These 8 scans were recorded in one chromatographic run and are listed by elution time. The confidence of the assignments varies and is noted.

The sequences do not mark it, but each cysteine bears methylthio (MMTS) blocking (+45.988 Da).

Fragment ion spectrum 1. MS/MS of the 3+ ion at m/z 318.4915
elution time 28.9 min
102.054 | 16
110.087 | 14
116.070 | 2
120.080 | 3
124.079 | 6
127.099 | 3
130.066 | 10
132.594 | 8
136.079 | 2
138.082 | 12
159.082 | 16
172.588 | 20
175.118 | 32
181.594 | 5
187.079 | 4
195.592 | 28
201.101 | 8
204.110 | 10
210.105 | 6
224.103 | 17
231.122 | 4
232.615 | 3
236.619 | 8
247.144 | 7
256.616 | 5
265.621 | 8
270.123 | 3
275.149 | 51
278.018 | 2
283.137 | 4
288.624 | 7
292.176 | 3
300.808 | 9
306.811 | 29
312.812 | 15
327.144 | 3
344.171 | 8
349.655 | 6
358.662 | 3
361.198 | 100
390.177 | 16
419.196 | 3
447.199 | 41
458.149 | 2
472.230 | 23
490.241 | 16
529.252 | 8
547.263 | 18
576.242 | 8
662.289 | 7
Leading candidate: [+26.0157]-KHDGEWR [85%]
Modified residues: an acetaldehyde adduct on the N-terminus; Mass error: +1.2 ppm; Intensity explained: 70%; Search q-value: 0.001; Precursor neutral mass: 952.453 Da; Order not fixed by the main ion series: K1-H2
Fragment assignments:
102.054 | 16 imm. E
110.087 | 14 unknown
116.070 | 2 unknown
120.080 | 3 unknown
124.079 | 6 unknown
127.099 | 3 unknown
130.066 | 10 unknown
132.594 | 8 unknown
136.079 | 2 unknown
138.082 | 12 unknown
159.082 | 16 unknown
172.588 | 20 y2-NH3^2
175.118 | 32 y1
181.594 | 5 unknown
187.079 | 4 unknown
195.592 | 28 b3-NH3^2
201.101 | 8 unknown
204.110 | 10 unknown
210.105 | 6 unknown
224.103 | 17 b4-NH3^2
231.122 | 4 unknown
232.615 | 3 b4^2
236.619 | 8 y3-H2O^2
247.144 | 7 unknown
256.616 | 5 unknown
265.621 | 8 y4-NH3^2
270.123 | 3 unknown
275.149 | 51 b2-NH3
278.018 | 2 unknown
283.137 | 4 unknown
288.624 | 7 b5-NH3^2
292.176 | 3 b2
300.808 | 9 unknown
306.811 | 29 unknown
312.812 | 15 precursor-NH3^3
327.144 | 3 unknown
344.171 | 8 y2-NH3
349.655 | 6 unknown
358.662 | 3 unknown
361.198 | 100 y2
390.177 | 16 b6^2
419.196 | 3 unknown
447.199 | 41 b4-NH3
458.149 | 2 unknown
472.230 | 23 y3-H2O
490.241 | 16 y3
529.252 | 8 y4-H2O
547.263 | 18 y4
576.242 | 8 b5-NH3
662.289 | 7 y5

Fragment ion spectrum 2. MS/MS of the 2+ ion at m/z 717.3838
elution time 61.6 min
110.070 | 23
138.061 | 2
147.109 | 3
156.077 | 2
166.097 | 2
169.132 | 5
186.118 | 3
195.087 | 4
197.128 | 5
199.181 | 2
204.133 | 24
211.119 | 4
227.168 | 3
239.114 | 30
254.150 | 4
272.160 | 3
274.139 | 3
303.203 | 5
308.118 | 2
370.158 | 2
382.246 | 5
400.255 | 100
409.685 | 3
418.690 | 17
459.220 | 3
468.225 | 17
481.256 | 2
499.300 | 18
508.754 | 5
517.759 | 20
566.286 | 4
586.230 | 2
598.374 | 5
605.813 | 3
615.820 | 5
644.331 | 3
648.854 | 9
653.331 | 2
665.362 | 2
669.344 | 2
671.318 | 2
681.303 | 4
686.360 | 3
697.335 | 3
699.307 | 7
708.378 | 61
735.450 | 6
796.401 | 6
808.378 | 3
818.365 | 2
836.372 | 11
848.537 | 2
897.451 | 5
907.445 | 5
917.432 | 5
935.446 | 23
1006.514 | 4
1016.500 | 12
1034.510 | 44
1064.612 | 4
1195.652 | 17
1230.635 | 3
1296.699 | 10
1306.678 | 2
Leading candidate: HTMESLHVVPVGK [75%]
Precursor neutral mass: 1432.753 Da
Fragment assignments:
110.070 | 23 imm. H
138.061 | 2 unknown
147.109 | 3 unknown
156.077 | 2 unknown
166.097 | 2 unknown
169.132 | 5 internal VP-CO
186.118 | 3 unknown
195.087 | 4 unknown
197.128 | 5 internal VP
199.181 | 2 unknown
204.133 | 24 y2
211.119 | 4 a2
227.168 | 3 unknown
239.114 | 30 b2
254.150 | 4 internal PVG
272.160 | 3 unknown
274.139 | 3 unknown
303.203 | 5 y3
308.118 | 2 unknown
370.158 | 2 b3
382.246 | 5 y4-H2O
400.255 | 100 y4
409.685 | 3 b7-H2O^2
418.690 | 17 b7^2
459.220 | 3 b8-H2O^2
468.225 | 17 b8^2
481.256 | 2 unknown
499.300 | 18 unknown
508.754 | 5 b9-H2O^2
517.759 | 20 b9^2
566.286 | 4 b10^2
586.230 | 2 b5
598.374 | 5 unknown
605.813 | 3 unknown
615.820 | 5 b11^2
644.331 | 3 b12^2
648.854 | 9 y12^2
653.331 | 2 unknown
665.362 | 2 unknown
669.344 | 2 unknown
671.318 | 2 unknown
681.303 | 4 b6-H2O
686.360 | 3 unknown
697.335 | 3 unknown
699.307 | 7 unknown
708.378 | 61 precursor-H2O^2
735.450 | 6 y7
796.401 | 6 unknown
808.378 | 3 a7
818.365 | 2 b7-H2O
836.372 | 11 b7
848.537 | 2 y8
897.451 | 5 unknown
907.445 | 5 a8
917.432 | 5 b8-H2O
935.446 | 23 b8
1006.514 | 4 a9
1016.500 | 12 b9-H2O
1034.510 | 44 b9
1064.612 | 4 y10
1195.652 | 17 y11
1230.635 | 3 b11
1296.699 | 10 y12
1306.678 | 2 unknown

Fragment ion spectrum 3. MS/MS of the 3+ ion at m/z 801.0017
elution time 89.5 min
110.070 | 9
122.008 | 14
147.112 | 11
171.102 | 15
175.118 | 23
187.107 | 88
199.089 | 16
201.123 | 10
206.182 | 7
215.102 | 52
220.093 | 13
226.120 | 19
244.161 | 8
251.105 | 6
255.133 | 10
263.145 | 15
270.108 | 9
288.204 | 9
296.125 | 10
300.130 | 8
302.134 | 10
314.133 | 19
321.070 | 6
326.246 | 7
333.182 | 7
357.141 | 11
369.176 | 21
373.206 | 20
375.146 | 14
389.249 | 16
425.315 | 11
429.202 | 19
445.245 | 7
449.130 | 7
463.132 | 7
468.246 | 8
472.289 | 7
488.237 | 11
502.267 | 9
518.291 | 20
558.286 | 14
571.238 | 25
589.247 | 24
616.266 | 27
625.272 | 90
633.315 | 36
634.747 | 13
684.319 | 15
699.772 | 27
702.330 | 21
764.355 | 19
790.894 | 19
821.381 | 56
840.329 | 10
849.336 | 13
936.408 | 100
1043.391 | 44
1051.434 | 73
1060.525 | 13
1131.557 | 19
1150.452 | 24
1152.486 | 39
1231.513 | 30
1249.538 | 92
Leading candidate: DVSGTEIQGNCPTDN[+0.9840]GMDETIR with an M+2 precursor [90%]
Modified residues: deamidation on N15; Intensity explained: 70%; Precursor neutral mass: 2399.983 Da (M+2 peak); Order not fixed by the main ion series: D1-V2, G4-E6, Q8-N10
Fragment assignments:
110.070 | 9 unknown
122.008 | 14 unknown
147.112 | 11 unknown
171.102 | 15 unknown
175.118 | 23 y1
187.107 | 88 a2
199.089 | 16 unknown
201.123 | 10 unknown
206.182 | 7 unknown
215.102 | 52 b2
220.093 | 13 unknown
226.120 | 19 unknown
244.161 | 8 unknown
251.105 | 6 unknown
255.133 | 10 unknown
263.145 | 15 unknown
270.108 | 9 unknown
288.204 | 9 y2
296.125 | 10 internal PTD-H2O
300.130 | 8 internal QGN
302.134 | 10 b3
314.133 | 19 internal PTD
321.070 | 6 internal GNC
326.246 | 7 unknown
333.182 | 7 unknown
357.141 | 11 unknown
369.176 | 21 unknown
373.206 | 20 unknown
375.146 | 14 unknown
389.249 | 16 y3
425.315 | 11 unknown
429.202 | 19 unknown
445.245 | 7 unknown
449.130 | 7 internal QGNC
463.132 | 7 internal CPTD
468.246 | 8 unknown
472.289 | 7 unknown
488.237 | 11 unknown
502.267 | 9 unknown
518.291 | 20 y4
558.286 | 14 unknown
571.238 | 25 b6-H2O
589.247 | 24 b6
616.266 | 27 y11-H2O^2
625.272 | 90 y11^2
633.315 | 36 y5
634.747 | 13 unknown
684.319 | 15 b7-H2O
699.772 | 27 y12^2
702.330 | 21 b7
764.355 | 19 y6
790.894 | 19 unknown
821.381 | 56 y7
840.329 | 10 y15-H2O^2
849.336 | 13 y15^2
936.408 | 100 y8
1043.391 | 44 unknown
1051.434 | 73 y9
1060.525 | 13 unknown
1131.557 | 19 unknown
1150.452 | 24 b11
1152.486 | 39 y10
1231.513 | 30 y11-H2O
1249.538 | 92 y11

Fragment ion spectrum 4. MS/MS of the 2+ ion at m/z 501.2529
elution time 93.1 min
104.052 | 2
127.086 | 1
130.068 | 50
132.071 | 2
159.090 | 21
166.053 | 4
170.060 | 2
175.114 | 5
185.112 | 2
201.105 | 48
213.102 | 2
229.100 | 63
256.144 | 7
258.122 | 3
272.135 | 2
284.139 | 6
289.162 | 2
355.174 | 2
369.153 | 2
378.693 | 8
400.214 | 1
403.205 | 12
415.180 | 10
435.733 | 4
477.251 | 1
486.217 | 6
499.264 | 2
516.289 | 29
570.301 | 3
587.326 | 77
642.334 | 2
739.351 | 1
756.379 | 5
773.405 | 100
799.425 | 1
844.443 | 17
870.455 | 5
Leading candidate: [+26.0157]-MAWALNNR [85%]
Modified residues: an acetaldehyde adduct on the N-terminus; Mass error: -0.0 ppm; Intensity explained: 90%; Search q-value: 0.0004; Precursor neutral mass: 1000.491 Da; Order not fixed by the main ion series: N7-R8
Fragment assignments:
104.052 | 2 imm. M
127.086 | 1 unknown
130.068 | 50 a1
132.071 | 2 unknown
159.090 | 21 imm. W
166.053 | 4 unknown
170.060 | 2 unknown
175.114 | 5 unknown
185.112 | 2 unknown
201.105 | 48 a2
213.102 | 2 unknown
229.100 | 63 b2
256.144 | 7 unknown
258.122 | 3 internal AW
272.135 | 2 y2-NH3
284.139 | 6 unknown
289.162 | 2 y2
355.174 | 2 unknown
369.153 | 2 unknown
378.693 | 8 y6-NH3^2
400.214 | 1 unknown
403.205 | 12 y3
415.180 | 10 b3
435.733 | 4 unknown
477.251 | 1 unknown
486.217 | 6 b4
499.264 | 2 y4-NH3
516.289 | 29 y4
570.301 | 3 y5-NH3
587.326 | 77 y5
642.334 | 2 unknown
739.351 | 1 unknown
756.379 | 5 y6-NH3
773.405 | 100 y6
799.425 | 1 unknown
844.443 | 17 y7
870.455 | 5 unknown

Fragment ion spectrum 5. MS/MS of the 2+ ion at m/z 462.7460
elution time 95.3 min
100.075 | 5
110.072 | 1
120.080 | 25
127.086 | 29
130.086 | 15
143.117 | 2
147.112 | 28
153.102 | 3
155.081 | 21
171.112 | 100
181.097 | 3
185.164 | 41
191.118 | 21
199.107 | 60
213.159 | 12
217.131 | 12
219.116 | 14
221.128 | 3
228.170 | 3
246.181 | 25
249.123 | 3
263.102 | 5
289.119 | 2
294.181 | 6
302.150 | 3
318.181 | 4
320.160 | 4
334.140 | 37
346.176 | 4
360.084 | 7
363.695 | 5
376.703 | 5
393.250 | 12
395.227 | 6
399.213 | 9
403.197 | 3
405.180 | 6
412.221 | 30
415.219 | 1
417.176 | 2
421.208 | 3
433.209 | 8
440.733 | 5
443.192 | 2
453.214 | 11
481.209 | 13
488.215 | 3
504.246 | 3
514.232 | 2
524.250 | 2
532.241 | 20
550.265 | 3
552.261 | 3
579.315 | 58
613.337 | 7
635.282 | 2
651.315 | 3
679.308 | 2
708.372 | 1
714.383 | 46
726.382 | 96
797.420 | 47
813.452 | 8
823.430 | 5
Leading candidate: [+26.0157]-TAFDAFVK [70%]
Precursor neutral mass: 923.477 Da
Fragment assignments:
100.075 | 5 a1
110.072 | 1 unknown
120.080 | 25 imm. F
127.086 | 29 unknown
130.086 | 15 y1-NH3
143.117 | 2 unknown
147.112 | 28 y1
153.102 | 3 unknown
155.081 | 21 unknown
171.112 | 100 a2
181.097 | 3 b2-H2O
185.164 | 41 unknown
191.118 | 21 unknown
199.107 | 60 b2
213.159 | 12 unknown
217.131 | 12 unknown
219.116 | 14 unknown
221.128 | 3 unknown
228.170 | 3 y2-H2O
246.181 | 25 y2
249.123 | 3 unknown
263.102 | 5 internal FD
289.119 | 2 unknown
294.181 | 6 unknown
302.150 | 3 unknown
318.181 | 4 a3
320.160 | 4 unknown
334.140 | 37 internal AFD
346.176 | 4 b3
360.084 | 7 unknown
363.695 | 5 y6^2
376.703 | 5 unknown
393.250 | 12 y3
395.227 | 6 unknown
399.213 | 9 y7^2
403.197 | 3 unknown
405.180 | 6 internal AFDA
412.221 | 30 unknown
415.219 | 1 unknown
417.176 | 2 unknown
421.208 | 3 unknown
433.209 | 8 internal DAFV
440.733 | 5 unknown
443.192 | 2 b4-H2O
453.214 | 11 unknown
481.209 | 13 internal FDAF
488.215 | 3 unknown
504.246 | 3 a5
514.232 | 2 b5-H2O
524.250 | 2 unknown
532.241 | 20 b5
550.265 | 3 unknown
552.261 | 3 unknown
579.315 | 58 y5
613.337 | 7 unknown
635.282 | 2 unknown
651.315 | 3 a6
679.308 | 2 b6
708.372 | 1 y6-H2O
714.383 | 46 unknown
726.382 | 96 y6
797.420 | 47 y7
813.452 | 8 unknown
823.430 | 5 unknown

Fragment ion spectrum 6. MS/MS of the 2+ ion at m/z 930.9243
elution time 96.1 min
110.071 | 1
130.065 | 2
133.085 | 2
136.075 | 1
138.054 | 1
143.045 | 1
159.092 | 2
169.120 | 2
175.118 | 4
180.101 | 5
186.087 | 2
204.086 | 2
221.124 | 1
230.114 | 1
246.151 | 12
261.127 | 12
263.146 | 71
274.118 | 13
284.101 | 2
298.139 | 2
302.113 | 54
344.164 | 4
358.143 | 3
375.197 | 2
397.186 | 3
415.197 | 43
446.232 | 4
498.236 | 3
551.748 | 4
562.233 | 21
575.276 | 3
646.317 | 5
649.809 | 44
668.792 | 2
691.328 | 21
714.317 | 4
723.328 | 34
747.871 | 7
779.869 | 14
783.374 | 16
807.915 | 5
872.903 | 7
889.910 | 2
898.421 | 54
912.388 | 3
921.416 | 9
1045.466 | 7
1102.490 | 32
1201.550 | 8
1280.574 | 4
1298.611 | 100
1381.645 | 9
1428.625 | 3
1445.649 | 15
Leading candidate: DWIM[+15.9949]PVGFDHAEAEAR with an M+1 precursor [99%]
Modified residues: oxidation on M4; Intensity explained: 82%; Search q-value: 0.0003; Precursor neutral mass: 1859.834 Da (M+1 peak); Order not fixed by the main ion series: F8-D9, E14-A15
Fragment assignments:
110.071 | 1 imm. H
130.065 | 2 unknown
133.085 | 2 unknown
136.075 | 1 unknown
138.054 | 1 unknown
143.045 | 1 unknown
159.092 | 2 imm. W
169.120 | 2 unknown
175.118 | 4 y1
180.101 | 5 unknown
186.087 | 2 unknown
204.086 | 2 unknown
221.124 | 1 unknown
230.114 | 1 unknown
246.151 | 12 unknown
261.127 | 12 internal IM[+15.9949]
263.146 | 71 unknown
274.118 | 13 a2
284.101 | 2 b2-H2O
298.139 | 2 unknown
302.113 | 54 b2
344.164 | 4 internal M[+15.9949]PV
358.143 | 3 unknown
375.197 | 2 y3
397.186 | 3 b3-H2O
415.197 | 43 b3
446.232 | 4 y4
498.236 | 3 b4-CH4SO
551.748 | 4 y10^2
562.233 | 21 b4
575.276 | 3 y5
646.317 | 5 y6
649.809 | 44 y12^2
668.792 | 2 unknown
691.328 | 21 y13-CH4SO^2
714.317 | 4 y13-H2O^2
723.328 | 34 y13^2
747.871 | 7 y14-CH4SO^2
779.869 | 14 y14^2
783.374 | 16 y7
807.915 | 5 unknown
872.903 | 7 y15^2
889.910 | 2 unknown
898.421 | 54 precursor-CH4SO^2
912.388 | 3 unknown
921.416 | 9 precursor-H2O^2
1045.466 | 7 y9
1102.490 | 32 y10
1201.550 | 8 y11
1280.574 | 4 unknown
1298.611 | 100 y12
1381.645 | 9 y13-CH4SO
1428.625 | 3 y13-NH3
1445.649 | 15 y13

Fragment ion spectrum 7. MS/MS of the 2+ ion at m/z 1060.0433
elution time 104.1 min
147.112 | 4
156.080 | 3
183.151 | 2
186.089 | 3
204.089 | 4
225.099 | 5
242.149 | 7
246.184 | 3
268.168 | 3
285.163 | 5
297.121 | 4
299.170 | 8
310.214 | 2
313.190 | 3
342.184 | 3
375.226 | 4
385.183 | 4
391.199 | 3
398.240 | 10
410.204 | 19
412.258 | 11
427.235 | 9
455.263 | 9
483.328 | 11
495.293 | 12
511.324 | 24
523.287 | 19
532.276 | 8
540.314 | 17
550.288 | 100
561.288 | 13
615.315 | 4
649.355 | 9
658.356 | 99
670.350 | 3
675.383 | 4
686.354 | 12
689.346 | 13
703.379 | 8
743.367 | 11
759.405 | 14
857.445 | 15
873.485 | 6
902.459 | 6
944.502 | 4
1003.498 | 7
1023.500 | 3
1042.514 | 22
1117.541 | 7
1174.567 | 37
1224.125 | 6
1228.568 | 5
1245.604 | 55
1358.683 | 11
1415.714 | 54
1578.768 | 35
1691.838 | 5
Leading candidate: AGLANLYGIAGNTNVQGEEVK with an M+1 precursor [99%]
Modified residues: none; Intensity explained: 51%; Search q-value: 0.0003; Precursor neutral mass: 2118.072 Da (M+1 peak); Order not fixed by the main ion series: A1-L3, N14-V15, G17-E18
Fragment assignments:
147.112 | 4 y1
156.080 | 3 unknown
183.151 | 2 unknown
186.089 | 3 internal AN
204.089 | 4 unknown
225.099 | 5 unknown
242.149 | 7 b3
246.184 | 3 y2
268.168 | 3 unknown
285.163 | 5 unknown
297.121 | 4 unknown
299.170 | 8 internal LAN
310.214 | 2 unknown
313.190 | 3 b4
342.184 | 3 unknown
375.226 | 4 y3
385.183 | 4 unknown
391.199 | 3 internal NLY
398.240 | 10 unknown
410.204 | 19 b5-NH3
412.258 | 11 internal LANL
427.235 | 9 b5
455.263 | 9 unknown
483.328 | 11 unknown
495.293 | 12 unknown
511.324 | 24 unknown
523.287 | 19 b6-NH3
532.276 | 8 unknown
540.314 | 17 b6
550.288 | 100 unknown
561.288 | 13 y5
615.315 | 4 unknown
649.355 | 9 unknown
658.356 | 99 unknown
670.350 | 3 unknown
675.383 | 4 a7
686.354 | 12 b7-NH3
689.346 | 13 y6
703.379 | 8 b7
743.367 | 11 b8-NH3
759.405 | 14 unknown
857.445 | 15 unknown
873.485 | 6 b9
902.459 | 6 y8
944.502 | 4 b10
1003.498 | 7 y9
1023.500 | 3 unknown
1042.514 | 22 unknown
1117.541 | 7 y10
1174.567 | 37 y11
1224.125 | 6 unknown
1228.568 | 5 y12-NH3
1245.604 | 55 y12
1358.683 | 11 y13
1415.714 | 54 y14
1578.768 | 35 y15
1691.838 | 5 y16

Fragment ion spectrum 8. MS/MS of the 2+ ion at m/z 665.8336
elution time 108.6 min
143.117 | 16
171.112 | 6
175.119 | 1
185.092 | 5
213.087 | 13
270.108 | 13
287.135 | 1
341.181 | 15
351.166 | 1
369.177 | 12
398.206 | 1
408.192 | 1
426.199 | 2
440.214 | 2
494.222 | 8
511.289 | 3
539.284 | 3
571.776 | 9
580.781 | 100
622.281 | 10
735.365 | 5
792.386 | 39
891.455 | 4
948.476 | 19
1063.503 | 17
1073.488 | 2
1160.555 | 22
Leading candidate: AVPDGVGLQGICR [99%]
Modified residues: only the fixed ones; Mass error: -0.5 ppm; Intensity explained: 94%; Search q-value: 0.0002; Precursor neutral mass: 1329.653 Da; Order not fixed by the main ion series: A1-V2, G10-C12
Fragment assignments:
143.117 | 16 a2
171.112 | 6 b2
175.119 | 1 y1
185.092 | 5 internal PD-CO
213.087 | 13 internal PD
270.108 | 13 internal PDG
287.135 | 1 unknown
341.181 | 15 unknown
351.166 | 1 unknown
369.177 | 12 internal VPDG
398.206 | 1 unknown
408.192 | 1 unknown
426.199 | 2 internal PDGVG
440.214 | 2 b5
494.222 | 8 y4
511.289 | 3 a6
539.284 | 3 b6
571.776 | 9 y11-H2O^2
580.781 | 100 y11^2
622.281 | 10 y5
735.365 | 5 y6
792.386 | 39 y7
891.455 | 4 y8
948.476 | 19 y9
1063.503 | 17 y10
1073.488 | 2 unknown
1160.555 | 22 y11

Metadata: Origin (species): Heligmosomoides polygyrus bakeri. The sample: material: excretory-secretory products; time: L4 stage (6 days post infection). Proteins were cut into peptides with trypsin. Acquisition was done on LTQ Orbitrap Elite.